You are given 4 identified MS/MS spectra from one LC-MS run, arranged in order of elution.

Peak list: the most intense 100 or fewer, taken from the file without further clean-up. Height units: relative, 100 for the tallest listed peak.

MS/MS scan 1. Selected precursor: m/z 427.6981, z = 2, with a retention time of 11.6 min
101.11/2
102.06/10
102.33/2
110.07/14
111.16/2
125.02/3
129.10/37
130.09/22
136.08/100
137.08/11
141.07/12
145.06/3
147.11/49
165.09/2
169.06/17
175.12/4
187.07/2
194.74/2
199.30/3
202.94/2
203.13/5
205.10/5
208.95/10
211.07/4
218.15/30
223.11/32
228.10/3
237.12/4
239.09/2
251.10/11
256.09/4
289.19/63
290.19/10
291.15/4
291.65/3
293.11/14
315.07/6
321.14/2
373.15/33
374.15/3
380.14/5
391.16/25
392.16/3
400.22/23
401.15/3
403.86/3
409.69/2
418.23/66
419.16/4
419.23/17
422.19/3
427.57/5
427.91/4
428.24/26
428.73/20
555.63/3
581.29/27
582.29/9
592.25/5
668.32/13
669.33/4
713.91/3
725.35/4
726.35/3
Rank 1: EGSYEAAK (0.99)
What each peak is: y(1) +K (147.11) | y(2) +A (218.15) | y(3) +A (289.19) | y(4) +E (418.23) | y(5) +Y (581.29) | y(5)^2 (291.15) | y(6) +S (668.32) | y(7) +G (725.35) | b(2) +EG (187.07) | y(1)-H2O (129.10) | y(1)-NH3 (130.09) | y(4)-H2O (400.22) | b(2)-H2O (169.06) | b(3)-H2O (256.09) | b(4)-H2O (419.16) | a(1) (102.06) | internal GS (145.06) | internal SY-CO (223.11) | internal SY (251.10) | internal YE (293.11) | internal SYE (380.14) | imm. K (101.11) | imm. Y (136.08) | imm. Y iso1 (137.08) | y(3) iso1 (290.19) | y(4) iso1 (419.23) | y(6) iso1 (669.33) | y(7) iso1 (726.35)

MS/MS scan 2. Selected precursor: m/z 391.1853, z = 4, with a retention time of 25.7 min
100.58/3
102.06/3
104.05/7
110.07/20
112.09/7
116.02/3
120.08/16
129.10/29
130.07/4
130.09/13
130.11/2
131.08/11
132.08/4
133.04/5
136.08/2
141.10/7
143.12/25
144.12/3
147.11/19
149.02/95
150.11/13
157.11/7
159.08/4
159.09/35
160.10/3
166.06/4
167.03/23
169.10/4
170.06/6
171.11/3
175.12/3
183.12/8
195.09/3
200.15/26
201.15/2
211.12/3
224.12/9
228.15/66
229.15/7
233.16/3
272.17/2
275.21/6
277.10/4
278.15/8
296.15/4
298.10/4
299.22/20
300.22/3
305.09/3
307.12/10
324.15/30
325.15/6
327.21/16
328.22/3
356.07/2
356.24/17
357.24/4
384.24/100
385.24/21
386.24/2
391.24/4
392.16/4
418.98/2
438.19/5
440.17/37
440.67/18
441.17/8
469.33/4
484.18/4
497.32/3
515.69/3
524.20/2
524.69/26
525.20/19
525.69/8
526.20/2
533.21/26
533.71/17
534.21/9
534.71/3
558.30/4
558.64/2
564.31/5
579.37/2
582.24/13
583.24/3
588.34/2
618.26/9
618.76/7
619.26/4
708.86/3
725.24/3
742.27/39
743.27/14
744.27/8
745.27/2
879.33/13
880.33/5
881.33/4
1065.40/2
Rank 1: RAVGIWHC(+57.02)GSC(+57.02)MK (0.99)
What each peak is: y(1) +K (147.11) | y(2) +M (278.15) | y(3) +C(+57.02) (438.19) | y(5) +GS (582.24) | y(6) +C(+57.02) (742.27) | y(7) +H (879.33) | y(7)^2 (440.17) | y(8) +W (1065.40) | y(8)^2 (533.21) | y(10)^2 +GI (618.26) | b(2) +RA (228.15) | b(3) +V (327.21) | b(4) +G (384.24) | b(5) +I (497.32) | y(1)-H2O (129.10) | y(1)-NH3 (130.09) | y(6)-NH3 (725.24) | y(8)-H2O^2 (524.20) | y(8)-NH3^2 (524.69) | b(2)-NH3 (211.12) | a(2) (200.15) | a(3) (299.22) | a(4) (356.24) | a(5) (469.33) | internal AV-CO (143.12) | internal AV (171.11) | internal WH-CO (296.15) | internal HC(+57.02) (298.10) | internal C(+57.02)GS (305.09) | internal WH (324.15) | internal WHC(+57.02) (484.18) | imm. M (104.05) | imm. H (110.07) | imm. R-NH3 (112.09) | imm. C(cam) (133.04) | imm. W (159.09) | y(1)-H2O iso1 (130.11) | internal AV-CO iso1 (144.12) | imm. W iso1 (160.10) | a(2) iso1 (201.15) | b(2) iso1 (229.15) | a(3) iso1 (300.22) | internal WH iso1 (325.15) | b(3) iso1 (328.22) | a(4) iso1 (357.24) | b(4) iso1 (385.24) | b(4) iso2 (386.24) | y(7)^2 iso1 (440.67) | y(7)^2 iso2 (441.17) | y(8)-NH3^2 iso1 (525.20) | y(8)-NH3^2 iso2 (525.69) | y(8)-NH3^2 iso3 (526.20) | y(8)^2 iso1 (533.71) | y(8)^2 iso2 (534.21) | y(8)^2 iso3 (534.71) | y(5) iso1 (583.24) | y(10)^2 iso1 (618.76) | y(10)^2 iso2 (619.26) | y(6) iso1 (743.27) | y(7) iso1 (880.33) | y(7) iso2 (881.33)

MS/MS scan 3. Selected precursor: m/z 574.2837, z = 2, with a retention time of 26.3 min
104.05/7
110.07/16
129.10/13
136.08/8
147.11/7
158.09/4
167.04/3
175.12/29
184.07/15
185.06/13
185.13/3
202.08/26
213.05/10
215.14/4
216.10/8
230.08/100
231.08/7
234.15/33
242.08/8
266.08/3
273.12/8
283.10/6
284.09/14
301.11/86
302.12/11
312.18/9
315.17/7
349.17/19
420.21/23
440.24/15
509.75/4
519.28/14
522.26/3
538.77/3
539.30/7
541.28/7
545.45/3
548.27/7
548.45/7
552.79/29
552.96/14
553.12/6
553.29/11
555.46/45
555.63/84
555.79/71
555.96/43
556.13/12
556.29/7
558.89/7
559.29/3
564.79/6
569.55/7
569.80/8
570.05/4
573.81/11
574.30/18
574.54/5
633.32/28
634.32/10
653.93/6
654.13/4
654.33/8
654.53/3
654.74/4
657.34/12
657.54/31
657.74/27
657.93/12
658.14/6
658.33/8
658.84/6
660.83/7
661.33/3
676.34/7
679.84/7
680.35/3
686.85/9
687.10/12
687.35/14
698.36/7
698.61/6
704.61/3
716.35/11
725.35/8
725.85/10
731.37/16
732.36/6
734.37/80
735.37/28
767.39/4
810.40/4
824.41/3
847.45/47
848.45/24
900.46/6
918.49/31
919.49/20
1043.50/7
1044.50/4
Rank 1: NDALTNVADSK (0.99)
What each peak is: y(1) +K (147.11) | y(2) +S (234.15) | y(3) +D (349.17) | y(4) +A (420.21) | y(5) +V (519.28) | y(6) +N (633.32) | y(7) +T (734.37) | y(8) +L (847.45) | y(9) +A (918.49) | b(2) +ND (230.08) | b(3) +A (301.11) | y(1)-H2O (129.10) | y(7)-H2O (716.35) | b(2)-NH3 (213.05) | b(3)-H2O (283.10) | b(3)-NH3 (284.09) | a(2) (202.08) | a(3) (273.12) | internal AL (185.13) | internal LT (215.14) | internal TN (216.10) | internal TNV (315.17) | b(2) iso1 (231.08) | b(3) iso1 (302.12) | y(6) iso1 (634.32) | y(7) iso1 (735.37) | y(8) iso1 (848.45) | y(9) iso1 (919.49)

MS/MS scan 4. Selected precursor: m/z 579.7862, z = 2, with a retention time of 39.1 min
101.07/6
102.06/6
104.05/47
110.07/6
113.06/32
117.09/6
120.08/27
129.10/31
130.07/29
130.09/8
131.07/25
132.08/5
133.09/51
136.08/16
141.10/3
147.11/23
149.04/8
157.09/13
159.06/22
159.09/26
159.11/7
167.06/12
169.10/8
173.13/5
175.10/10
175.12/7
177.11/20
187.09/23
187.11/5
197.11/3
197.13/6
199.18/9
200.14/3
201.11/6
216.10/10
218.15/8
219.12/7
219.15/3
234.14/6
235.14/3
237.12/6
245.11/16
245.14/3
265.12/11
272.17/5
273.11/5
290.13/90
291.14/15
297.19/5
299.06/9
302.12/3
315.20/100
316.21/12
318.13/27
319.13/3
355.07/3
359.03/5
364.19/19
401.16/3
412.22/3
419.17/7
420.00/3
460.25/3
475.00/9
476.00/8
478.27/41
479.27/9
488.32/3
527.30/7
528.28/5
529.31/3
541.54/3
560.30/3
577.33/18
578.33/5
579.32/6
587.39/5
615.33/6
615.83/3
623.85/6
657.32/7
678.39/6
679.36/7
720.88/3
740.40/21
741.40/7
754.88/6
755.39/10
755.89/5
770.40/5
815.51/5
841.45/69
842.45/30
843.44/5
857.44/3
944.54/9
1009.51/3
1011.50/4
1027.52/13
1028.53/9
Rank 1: MWTYVYPAK (0.99)
What each peak is: y(1) +K (147.11) | y(2) +A (218.15) | y(3) +P (315.20) | y(4) +Y (478.27) | y(5) +V (577.33) | y(6) +Y (740.40) | y(7) +T (841.45) | y(8) +W (1027.52) | b(2) +MW (318.13) | b(3) +T (419.17) | y(1)-H2O (129.10) | y(1)-NH3 (130.09) | y(2)-H2O (200.14) | y(3)-H2O (297.19) | y(5)-NH3 (560.30) | y(7)-H2O^2 (412.22) | y(8)-H2O (1009.51) | b(3)-H2O (401.16) | a(2) (290.13) | internal PA-CO (141.10) | internal PA (169.10) | internal TY-CO (237.12) | internal TY (265.12) | internal TYV (364.19) | imm. M (104.05) | imm. Y (136.08) | imm. W (159.09) | a(2) iso1 (291.14) | y(3) iso1 (316.21) | b(2) iso1 (319.13) | y(4) iso1 (479.27) | y(5) iso1 (578.33) | y(6) iso1 (741.40) | y(7) iso1 (842.45) | y(8) iso1 (1028.53)

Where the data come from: Organism of origin: Homo sapiens. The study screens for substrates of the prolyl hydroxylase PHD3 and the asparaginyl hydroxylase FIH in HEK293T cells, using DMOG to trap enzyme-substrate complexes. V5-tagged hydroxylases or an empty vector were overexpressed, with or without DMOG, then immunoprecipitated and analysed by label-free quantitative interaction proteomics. Sample details: strain: HEK293T; medium: DMEM with 10% fetal calf serum and 2 mM glutamine; method: Q Exactive, HCD, label-free. Digested with trypsin. These are HCD spectra.